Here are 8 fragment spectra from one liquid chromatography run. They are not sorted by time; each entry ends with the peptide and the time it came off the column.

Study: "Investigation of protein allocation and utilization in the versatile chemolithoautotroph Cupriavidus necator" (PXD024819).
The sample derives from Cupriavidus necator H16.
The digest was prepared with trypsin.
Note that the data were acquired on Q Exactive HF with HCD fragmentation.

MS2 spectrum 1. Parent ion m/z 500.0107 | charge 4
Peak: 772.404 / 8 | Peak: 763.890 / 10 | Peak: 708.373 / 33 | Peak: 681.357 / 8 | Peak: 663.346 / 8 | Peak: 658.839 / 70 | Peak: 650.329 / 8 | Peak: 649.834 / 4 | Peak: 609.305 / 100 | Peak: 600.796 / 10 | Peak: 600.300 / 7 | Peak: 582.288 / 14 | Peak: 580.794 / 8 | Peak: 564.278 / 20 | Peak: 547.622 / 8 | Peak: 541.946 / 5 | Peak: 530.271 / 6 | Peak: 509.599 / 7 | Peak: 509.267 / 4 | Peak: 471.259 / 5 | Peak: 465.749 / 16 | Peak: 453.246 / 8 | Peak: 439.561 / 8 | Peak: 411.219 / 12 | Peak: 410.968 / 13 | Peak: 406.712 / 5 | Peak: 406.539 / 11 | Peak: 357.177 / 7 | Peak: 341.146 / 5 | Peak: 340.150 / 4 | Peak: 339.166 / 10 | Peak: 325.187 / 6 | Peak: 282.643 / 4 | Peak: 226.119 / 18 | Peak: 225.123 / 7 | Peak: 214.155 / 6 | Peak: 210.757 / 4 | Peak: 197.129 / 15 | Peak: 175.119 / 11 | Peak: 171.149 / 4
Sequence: QLDPQVVGTEHYEVARR
Chance of being right: 0.99
Peak annotations:
Peak: 772.404 / 8 = y13 2+ | Peak: 763.890 / 10 = y13-NH3 2+ | Peak: 708.373 / 33 = y12 2+ | Peak: 681.357 / 8 = b6 | Peak: 663.346 / 8 = b6-H2O | Peak: 658.839 / 70 = y11 2+ | Peak: 650.329 / 8 = y11-NH3 2+ | Peak: 649.834 / 4 = y11-H2O 2+ | Peak: 609.305 / 100 = y10 2+ | Peak: 600.796 / 10 = y10-NH3 2+ | Peak: 600.300 / 7 = y10-H2O 2+ | Peak: 582.288 / 14 = b5 | Peak: 580.794 / 8 = y9 2+ | Peak: 564.278 / 20 = b5-H2O | Peak: 547.622 / 8 = y14 3+ | Peak: 541.946 / 5 = ? | Peak: 530.271 / 6 = y8 2+ | Peak: 509.599 / 7 = ? | Peak: 509.267 / 4 = ? | Peak: 471.259 / 5 = ? | Peak: 465.749 / 16 = y7 2+ | Peak: 453.246 / 8 = ? | Peak: 439.561 / 8 = y11 3+ | Peak: 411.219 / 12 = y14 4+ isotope | Peak: 410.968 / 13 = y14 4+ | Peak: 406.712 / 5 = ? | Peak: 406.539 / 11 = y10 3+ | Peak: 357.177 / 7 = b3 | Peak: 341.146 / 5 = int DPQ | Peak: 340.150 / 4 = b3-NH3 | Peak: 339.166 / 10 = b3-H2O | Peak: 325.187 / 6 = int PQV | Peak: 282.643 / 4 = ? | Peak: 226.119 / 18 = int PQ | Peak: 225.123 / 7 = b2-NH3 | Peak: 214.155 / 6 = a2 | Peak: 210.757 / 4 = ? | Peak: 197.129 / 15 = ? | Peak: 175.119 / 11 = y1 | Peak: 171.149 / 4 = ?
Elution time: 28.2 minutes

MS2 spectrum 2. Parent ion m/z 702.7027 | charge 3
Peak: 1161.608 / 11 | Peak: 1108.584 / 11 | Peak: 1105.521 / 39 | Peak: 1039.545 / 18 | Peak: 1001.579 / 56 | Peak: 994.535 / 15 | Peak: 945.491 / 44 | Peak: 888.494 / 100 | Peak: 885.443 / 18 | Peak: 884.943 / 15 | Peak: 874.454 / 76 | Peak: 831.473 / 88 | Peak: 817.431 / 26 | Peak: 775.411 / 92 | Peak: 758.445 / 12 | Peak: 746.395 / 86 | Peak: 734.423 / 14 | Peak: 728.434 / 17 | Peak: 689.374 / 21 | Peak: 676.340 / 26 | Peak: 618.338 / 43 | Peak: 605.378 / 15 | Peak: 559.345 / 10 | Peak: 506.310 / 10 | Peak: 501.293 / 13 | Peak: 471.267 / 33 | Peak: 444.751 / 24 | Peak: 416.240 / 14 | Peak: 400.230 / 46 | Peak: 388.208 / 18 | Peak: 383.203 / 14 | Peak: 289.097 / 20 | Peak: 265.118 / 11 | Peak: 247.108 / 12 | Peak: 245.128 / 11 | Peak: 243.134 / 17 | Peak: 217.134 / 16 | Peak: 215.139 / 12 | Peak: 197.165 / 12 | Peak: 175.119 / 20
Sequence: RFDVSAVLIC[+57.0215]AGAGAFAPQR
Chance of being right: 0.99
Peak annotations:
Peak: 1161.608 / 11 = b10 | Peak: 1108.584 / 11 = ? | Peak: 1105.521 / 39 = y11 | Peak: 1039.545 / 18 = ? | Peak: 1001.579 / 56 = b9 | Peak: 994.535 / 15 = ? | Peak: 945.491 / 44 = y10 | Peak: 888.494 / 100 = b8 | Peak: 885.443 / 18 = ? | Peak: 884.943 / 15 = ? | Peak: 874.454 / 76 = y9 | Peak: 831.473 / 88 = ? | Peak: 817.431 / 26 = y8 | Peak: 775.411 / 92 = b7 | Peak: 758.445 / 12 = ? | Peak: 746.395 / 86 = y7 | Peak: 734.423 / 14 = ? | Peak: 728.434 / 17 = ? | Peak: 689.374 / 21 = y6 | Peak: 676.340 / 26 = b6 | Peak: 618.338 / 43 = y5 | Peak: 605.378 / 15 = ? | Peak: 559.345 / 10 = ? | Peak: 506.310 / 10 = ? | Peak: 501.293 / 13 = b9 2+ | Peak: 471.267 / 33 = y4 | Peak: 444.751 / 24 = b8 2+ | Peak: 416.240 / 14 = ? | Peak: 400.230 / 46 = y3 | Peak: 388.208 / 18 = b7 2+ | Peak: 383.203 / 14 = y3-NH3 | Peak: 289.097 / 20 = int C[+57.0215]AG | Peak: 265.118 / 11 = ? | Peak: 247.108 / 12 = ? | Peak: 245.128 / 11 = ? | Peak: 243.134 / 17 = ? | Peak: 217.134 / 16 = ? | Peak: 215.139 / 12 = ? | Peak: 197.165 / 12 = ? | Peak: 175.119 / 20 = y1
Likely interfering peptide: KIELPFPLVHIDTGHNYPEVIAFR (4+), giving y4 506.31, y5 605.38, b6 728.43, y6 734.42, y7 831.47, y8 994.54, y9 1108.58
Elution time: 56.3 minutes

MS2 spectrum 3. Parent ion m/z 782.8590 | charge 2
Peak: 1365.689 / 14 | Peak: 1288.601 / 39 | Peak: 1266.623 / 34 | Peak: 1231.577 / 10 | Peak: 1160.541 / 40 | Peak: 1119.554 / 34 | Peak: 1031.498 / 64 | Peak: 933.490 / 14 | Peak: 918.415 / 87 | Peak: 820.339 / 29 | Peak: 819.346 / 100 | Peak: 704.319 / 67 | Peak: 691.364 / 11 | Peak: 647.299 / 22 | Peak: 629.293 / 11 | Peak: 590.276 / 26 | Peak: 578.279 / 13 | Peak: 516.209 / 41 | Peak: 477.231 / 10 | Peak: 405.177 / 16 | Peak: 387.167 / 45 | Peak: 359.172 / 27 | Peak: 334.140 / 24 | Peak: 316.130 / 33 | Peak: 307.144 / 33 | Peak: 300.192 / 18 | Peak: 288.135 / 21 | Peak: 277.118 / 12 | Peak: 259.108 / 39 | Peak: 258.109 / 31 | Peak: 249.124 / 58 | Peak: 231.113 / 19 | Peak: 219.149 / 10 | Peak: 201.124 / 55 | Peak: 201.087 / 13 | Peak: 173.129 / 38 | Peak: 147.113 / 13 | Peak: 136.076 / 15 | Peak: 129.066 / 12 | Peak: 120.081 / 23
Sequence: EFGAELVDGGPWC[+57.0215]K
Chance of being right: 0.99
Peak annotations:
Peak: 1365.689 / 14 = ? | Peak: 1288.601 / 39 = y12 | Peak: 1266.623 / 34 = ? | Peak: 1231.577 / 10 = y11 | Peak: 1160.541 / 40 = y10 | Peak: 1119.554 / 34 = ? | Peak: 1031.498 / 64 = y9 | Peak: 933.490 / 14 = ? | Peak: 918.415 / 87 = b9 | Peak: 820.339 / 29 = ? | Peak: 819.346 / 100 = y7 | Peak: 704.319 / 67 = y6 | Peak: 691.364 / 11 = ? | Peak: 647.299 / 22 = b6 | Peak: 629.293 / 11 = b6-H2O | Peak: 590.276 / 26 = y4 | Peak: 578.279 / 13 = ? | Peak: 516.209 / 41 = b5-H2O | Peak: 477.231 / 10 = ? | Peak: 405.177 / 16 = b4 | Peak: 387.167 / 45 = b4-H2O | Peak: 359.172 / 27 = ? | Peak: 334.140 / 24 = b3 | Peak: 316.130 / 33 = b3-H2O | Peak: 307.144 / 33 = y2 | Peak: 300.192 / 18 = ? | Peak: 288.135 / 21 = ? | Peak: 277.118 / 12 = b2 | Peak: 259.108 / 39 = b2-H2O | Peak: 258.109 / 31 = int GAE | Peak: 249.124 / 58 = a2 | Peak: 231.113 / 19 = ? | Peak: 219.149 / 10 = ? | Peak: 201.124 / 55 = ? | Peak: 201.087 / 13 = int AE | Peak: 173.129 / 38 = ? | Peak: 147.113 / 13 = y1 | Peak: 136.076 / 15 = ? | Peak: 129.066 / 12 = int GA | Peak: 120.081 / 23 = imm. F
Likely interfering peptide: TVVFGEIELTGTDGK (2+), giving b2 201.12, b3 300.19, y5 477.23, y6 578.28, y7 691.36, y9 933.49, y11 1119.55, y12 1266.62, y13 1365.69
Elution time: 50.3 minutes

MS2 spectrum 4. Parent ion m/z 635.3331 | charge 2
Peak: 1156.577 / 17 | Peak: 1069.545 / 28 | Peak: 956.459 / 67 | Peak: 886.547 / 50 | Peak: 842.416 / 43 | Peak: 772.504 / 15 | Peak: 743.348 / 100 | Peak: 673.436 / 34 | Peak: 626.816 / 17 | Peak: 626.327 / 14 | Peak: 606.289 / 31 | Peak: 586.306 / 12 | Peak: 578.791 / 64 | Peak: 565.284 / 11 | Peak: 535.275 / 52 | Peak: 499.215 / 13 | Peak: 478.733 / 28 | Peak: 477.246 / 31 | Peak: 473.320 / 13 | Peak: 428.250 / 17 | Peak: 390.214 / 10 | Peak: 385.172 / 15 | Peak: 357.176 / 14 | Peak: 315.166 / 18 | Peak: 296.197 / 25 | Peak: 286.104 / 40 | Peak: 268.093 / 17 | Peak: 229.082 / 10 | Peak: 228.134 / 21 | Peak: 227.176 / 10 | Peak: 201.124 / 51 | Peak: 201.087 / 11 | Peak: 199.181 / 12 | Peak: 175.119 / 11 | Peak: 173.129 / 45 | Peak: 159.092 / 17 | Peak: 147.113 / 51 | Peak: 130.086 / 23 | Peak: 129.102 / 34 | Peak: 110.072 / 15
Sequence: LSLNVHESGWK
Chance of being right: 0.99
Peak annotations:
Peak: 1156.577 / 17 = y10 | Peak: 1069.545 / 28 = y9 | Peak: 956.459 / 67 = y8 | Peak: 886.547 / 50 = ? | Peak: 842.416 / 43 = y7 | Peak: 772.504 / 15 = ? | Peak: 743.348 / 100 = y6 | Peak: 673.436 / 34 = ? | Peak: 626.816 / 17 = prec-NH3 2+ | Peak: 626.327 / 14 = prec-H2O 2+ | Peak: 606.289 / 31 = y5 | Peak: 586.306 / 12 = ? | Peak: 578.791 / 64 = y10 2+ | Peak: 565.284 / 11 = ? | Peak: 535.275 / 52 = y9 2+ | Peak: 499.215 / 13 = ? | Peak: 478.733 / 28 = y8 2+ | Peak: 477.246 / 31 = y4 | Peak: 473.320 / 13 = ? | Peak: 428.250 / 17 = b4 | Peak: 390.214 / 10 = y3 | Peak: 385.172 / 15 = ? | Peak: 357.176 / 14 = ? | Peak: 315.166 / 18 = int SLN | Peak: 296.197 / 25 = b3-H2O | Peak: 286.104 / 40 = ? | Peak: 268.093 / 17 = ? | Peak: 229.082 / 10 = ? | Peak: 228.134 / 21 = int LN | Peak: 227.176 / 10 = ? | Peak: 201.124 / 51 = b2 | Peak: 201.087 / 11 = ? | Peak: 199.181 / 12 = ? | Peak: 175.119 / 11 = ? | Peak: 173.129 / 45 = a2 | Peak: 159.092 / 17 = imm. W | Peak: 147.113 / 51 = y1 | Peak: 130.086 / 23 = y1-NH3 | Peak: 129.102 / 34 = y1-H2O | Peak: 110.072 / 15 = imm. H
Elution time: 32.2 minutes

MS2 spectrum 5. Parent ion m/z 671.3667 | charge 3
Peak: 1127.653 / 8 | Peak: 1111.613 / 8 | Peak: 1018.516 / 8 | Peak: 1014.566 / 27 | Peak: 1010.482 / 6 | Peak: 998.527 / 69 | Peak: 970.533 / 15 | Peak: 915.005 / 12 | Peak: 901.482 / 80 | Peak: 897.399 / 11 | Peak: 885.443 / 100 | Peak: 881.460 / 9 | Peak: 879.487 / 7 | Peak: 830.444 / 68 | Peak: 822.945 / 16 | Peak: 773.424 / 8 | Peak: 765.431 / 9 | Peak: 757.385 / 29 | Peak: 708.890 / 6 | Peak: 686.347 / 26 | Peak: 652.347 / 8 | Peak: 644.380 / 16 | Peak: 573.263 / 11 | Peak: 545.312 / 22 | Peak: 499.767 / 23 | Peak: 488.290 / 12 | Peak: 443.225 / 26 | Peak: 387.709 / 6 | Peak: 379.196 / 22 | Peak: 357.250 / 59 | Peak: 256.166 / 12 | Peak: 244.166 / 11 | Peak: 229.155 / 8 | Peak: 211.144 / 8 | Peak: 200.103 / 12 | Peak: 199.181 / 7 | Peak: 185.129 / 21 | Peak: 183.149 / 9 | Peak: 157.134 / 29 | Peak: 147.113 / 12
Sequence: ARSEELAQLIAGEVGMPIK
Chance of being right: 0.99
Peak annotations:
Peak: 1127.653 / 8 = y11 | Peak: 1111.613 / 8 = b10 | Peak: 1018.516 / 8 = ? | Peak: 1014.566 / 27 = y10 | Peak: 1010.482 / 6 = ? | Peak: 998.527 / 69 = b9 | Peak: 970.533 / 15 = a9 | Peak: 915.005 / 12 = ? | Peak: 901.482 / 80 = y9 | Peak: 897.399 / 11 = ? | Peak: 885.443 / 100 = b8 | Peak: 881.460 / 9 = ? | Peak: 879.487 / 7 = ? | Peak: 830.444 / 68 = y8 | Peak: 822.945 / 16 = ? | Peak: 773.424 / 8 = y7 | Peak: 765.431 / 9 = ? | Peak: 757.385 / 29 = b7 | Peak: 708.890 / 6 = ? | Peak: 686.347 / 26 = b6 | Peak: 652.347 / 8 = ? | Peak: 644.380 / 16 = y6 | Peak: 573.263 / 11 = b5 | Peak: 545.312 / 22 = y5 | Peak: 499.767 / 23 = b9 2+ | Peak: 488.290 / 12 = y4 | Peak: 443.225 / 26 = b8 2+ | Peak: 387.709 / 6 = ? | Peak: 379.196 / 22 = b7 2+ | Peak: 357.250 / 59 = y3 | Peak: 256.166 / 12 = ? | Peak: 244.166 / 11 = ? | Peak: 229.155 / 8 = ? | Peak: 211.144 / 8 = int PI | Peak: 200.103 / 12 = int AQ | Peak: 199.181 / 7 = ? | Peak: 185.129 / 21 = int LA | Peak: 183.149 / 9 = int PI-CO | Peak: 157.134 / 29 = int LA-CO | Peak: 147.113 / 12 = y1
Elution time: 54.9 minutes

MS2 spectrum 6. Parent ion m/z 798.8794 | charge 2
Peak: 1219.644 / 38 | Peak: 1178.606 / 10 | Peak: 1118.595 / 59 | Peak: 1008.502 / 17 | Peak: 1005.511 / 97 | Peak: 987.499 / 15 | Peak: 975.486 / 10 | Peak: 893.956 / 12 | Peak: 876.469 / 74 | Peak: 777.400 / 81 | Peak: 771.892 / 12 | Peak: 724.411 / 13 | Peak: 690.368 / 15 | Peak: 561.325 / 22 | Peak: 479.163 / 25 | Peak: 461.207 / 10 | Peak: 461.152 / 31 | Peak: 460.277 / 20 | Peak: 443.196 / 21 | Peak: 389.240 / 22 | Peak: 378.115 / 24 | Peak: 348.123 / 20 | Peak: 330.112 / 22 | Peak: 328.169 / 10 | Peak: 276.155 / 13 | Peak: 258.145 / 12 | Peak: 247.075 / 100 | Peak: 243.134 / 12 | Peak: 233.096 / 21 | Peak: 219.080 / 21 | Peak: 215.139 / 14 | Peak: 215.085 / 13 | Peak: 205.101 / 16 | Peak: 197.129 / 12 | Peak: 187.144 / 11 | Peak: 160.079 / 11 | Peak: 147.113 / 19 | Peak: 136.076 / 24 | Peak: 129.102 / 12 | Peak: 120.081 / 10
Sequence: MDMTLEVSETALEK
Chance of being right: 0.99
Peak annotations:
Peak: 1219.644 / 38 = y11 | Peak: 1178.606 / 10 = ? | Peak: 1118.595 / 59 = y10 | Peak: 1008.502 / 17 = ? | Peak: 1005.511 / 97 = y9 | Peak: 987.499 / 15 = y9-H2O | Peak: 975.486 / 10 = ? | Peak: 893.956 / 12 = ? | Peak: 876.469 / 74 = y8 | Peak: 777.400 / 81 = y7 | Peak: 771.892 / 12 = ? | Peak: 724.411 / 13 = ? | Peak: 690.368 / 15 = y6 | Peak: 561.325 / 22 = y5 | Peak: 479.163 / 25 = b4 | Peak: 461.207 / 10 = int DMTL | Peak: 461.152 / 31 = b4-H2O | Peak: 460.277 / 20 = y4 | Peak: 443.196 / 21 = ? | Peak: 389.240 / 22 = y3 | Peak: 378.115 / 24 = b3 | Peak: 348.123 / 20 = int DMT | Peak: 330.112 / 22 = int DMT-H2O | Peak: 328.169 / 10 = ? | Peak: 276.155 / 13 = y2 | Peak: 258.145 / 12 = y2-H2O | Peak: 247.075 / 100 = b2 | Peak: 243.134 / 12 = int LE | Peak: 233.096 / 21 = int MT | Peak: 219.080 / 21 = a2 | Peak: 215.139 / 14 = int TL | Peak: 215.085 / 13 = int MT-H2O | Peak: 205.101 / 16 = int MT-CO | Peak: 197.129 / 12 = int TL-H2O | Peak: 187.144 / 11 = int TL-CO | Peak: 160.079 / 11 = ? | Peak: 147.113 / 19 = y1 | Peak: 136.076 / 24 = ? | Peak: 129.102 / 12 = y1-H2O | Peak: 120.081 / 10 = ?
Elution time: 47.4 minutes

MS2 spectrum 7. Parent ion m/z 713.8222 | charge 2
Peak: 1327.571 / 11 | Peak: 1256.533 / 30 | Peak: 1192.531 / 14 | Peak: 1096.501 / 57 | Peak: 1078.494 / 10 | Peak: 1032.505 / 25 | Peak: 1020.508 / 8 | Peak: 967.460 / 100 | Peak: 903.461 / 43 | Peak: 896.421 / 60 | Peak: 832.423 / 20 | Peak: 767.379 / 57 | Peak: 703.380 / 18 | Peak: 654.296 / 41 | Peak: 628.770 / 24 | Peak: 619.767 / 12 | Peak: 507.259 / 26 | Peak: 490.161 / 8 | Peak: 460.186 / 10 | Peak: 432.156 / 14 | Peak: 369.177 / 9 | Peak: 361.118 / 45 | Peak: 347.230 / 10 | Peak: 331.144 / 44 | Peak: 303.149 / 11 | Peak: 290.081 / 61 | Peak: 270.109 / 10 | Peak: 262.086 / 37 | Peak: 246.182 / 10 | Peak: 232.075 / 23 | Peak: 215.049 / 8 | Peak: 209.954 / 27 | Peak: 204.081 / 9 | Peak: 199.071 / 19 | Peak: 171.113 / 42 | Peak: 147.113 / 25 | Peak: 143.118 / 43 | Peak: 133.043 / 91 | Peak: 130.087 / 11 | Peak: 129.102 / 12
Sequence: VAC[+57.0215]EAELM[+15.9949]C[+57.0215]TVK
Chance of being right: 0.99
Peak annotations:
Peak: 1327.571 / 11 = y11 | Peak: 1256.533 / 30 = y10 | Peak: 1192.531 / 14 = y10-CH4SO | Peak: 1096.501 / 57 = y9 | Peak: 1078.494 / 10 = y9-H2O | Peak: 1032.505 / 25 = y9-CH4SO | Peak: 1020.508 / 8 = ? | Peak: 967.460 / 100 = y8 | Peak: 903.461 / 43 = y8-CH4SO | Peak: 896.421 / 60 = y7 | Peak: 832.423 / 20 = y7-CH4SO | Peak: 767.379 / 57 = y6 | Peak: 703.380 / 18 = y6-CH4SO | Peak: 654.296 / 41 = y5 | Peak: 628.770 / 24 = y10 2+ | Peak: 619.767 / 12 = y10-H2O 2+ | Peak: 507.259 / 26 = y4 | Peak: 490.161 / 8 = int C[+57.0215]EAE | Peak: 460.186 / 10 = b4 | Peak: 432.156 / 14 = int AC[+57.0215]EA | Peak: 369.177 / 9 = ? | Peak: 361.118 / 45 = int AC[+57.0215]E | Peak: 347.230 / 10 = y3 | Peak: 331.144 / 44 = b3 | Peak: 303.149 / 11 = a3 | Peak: 290.081 / 61 = int C[+57.0215]E | Peak: 270.109 / 10 = ? | Peak: 262.086 / 37 = int C[+57.0215]T | Peak: 246.182 / 10 = y2 | Peak: 232.075 / 23 = int AC[+57.0215] | Peak: 215.049 / 8 = ? | Peak: 209.954 / 27 = ? | Peak: 204.081 / 9 = int AC[+57.0215]-CO | Peak: 199.071 / 19 = ? | Peak: 171.113 / 42 = b2 | Peak: 147.113 / 25 = y1 | Peak: 143.118 / 43 = a2 | Peak: 133.043 / 91 = imm. C(cam) | Peak: 130.087 / 11 = y1-NH3 | Peak: 129.102 / 12 = y1-H2O
Elution time: 27.1 minutes

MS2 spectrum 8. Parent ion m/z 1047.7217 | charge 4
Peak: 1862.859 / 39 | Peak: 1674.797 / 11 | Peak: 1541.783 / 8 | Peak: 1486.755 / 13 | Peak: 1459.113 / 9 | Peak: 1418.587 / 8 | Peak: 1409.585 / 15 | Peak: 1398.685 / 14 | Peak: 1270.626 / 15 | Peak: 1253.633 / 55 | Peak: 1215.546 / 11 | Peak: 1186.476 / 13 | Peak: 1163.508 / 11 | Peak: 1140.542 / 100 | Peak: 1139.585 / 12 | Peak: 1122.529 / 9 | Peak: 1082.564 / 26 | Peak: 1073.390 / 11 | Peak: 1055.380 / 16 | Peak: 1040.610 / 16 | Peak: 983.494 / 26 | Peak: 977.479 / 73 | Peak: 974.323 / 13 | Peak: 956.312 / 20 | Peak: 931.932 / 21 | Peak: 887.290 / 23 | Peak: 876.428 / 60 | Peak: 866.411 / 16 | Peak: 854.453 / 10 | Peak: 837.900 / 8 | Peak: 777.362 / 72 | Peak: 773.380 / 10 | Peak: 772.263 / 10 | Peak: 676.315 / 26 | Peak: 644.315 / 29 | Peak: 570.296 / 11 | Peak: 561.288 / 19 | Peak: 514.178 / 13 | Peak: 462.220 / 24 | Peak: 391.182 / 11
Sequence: NRFPEPLEVGMQFEGMPEDGDEEDSVIYTVTDVAEDK
Chance of being right: 0.99
Peak annotations:
Peak: 1862.859 / 39 = b16 | Peak: 1674.797 / 11 = b14 | Peak: 1541.783 / 8 = ? | Peak: 1486.755 / 13 = ? | Peak: 1459.113 / 9 = b26-H2O 2+ | Peak: 1418.587 / 8 = b25 2+ | Peak: 1409.585 / 15 = b25-H2O 2+ | Peak: 1398.685 / 14 = b12 | Peak: 1270.626 / 15 = b11 | Peak: 1253.633 / 55 = y11 | Peak: 1215.546 / 11 = ? | Peak: 1186.476 / 13 = ? | Peak: 1163.508 / 11 = y21 2+ | Peak: 1140.542 / 100 = y10 | Peak: 1139.585 / 12 = b10 | Peak: 1122.529 / 9 = y10-H2O | Peak: 1082.564 / 26 = b9 | Peak: 1073.390 / 11 = ? | Peak: 1055.380 / 16 = ? | Peak: 1040.610 / 16 = ? | Peak: 983.494 / 26 = b8 | Peak: 977.479 / 73 = y9 | Peak: 974.323 / 13 = ? | Peak: 956.312 / 20 = ? | Peak: 931.932 / 21 = b16 2+ | Peak: 887.290 / 23 = ? | Peak: 876.428 / 60 = y8 | Peak: 866.411 / 16 = b15 2+ | Peak: 854.453 / 10 = b7 | Peak: 837.900 / 8 = b14 2+ | Peak: 777.362 / 72 = y7 | Peak: 773.380 / 10 = b13 2+ | Peak: 772.263 / 10 = ? | Peak: 676.315 / 26 = y6 | Peak: 644.315 / 29 = b5 | Peak: 570.296 / 11 = b10 2+ | Peak: 561.288 / 19 = y5 | Peak: 514.178 / 13 = int PEDGD | Peak: 462.220 / 24 = y4 | Peak: 391.182 / 11 = y3
Elution time: 63.8 minutes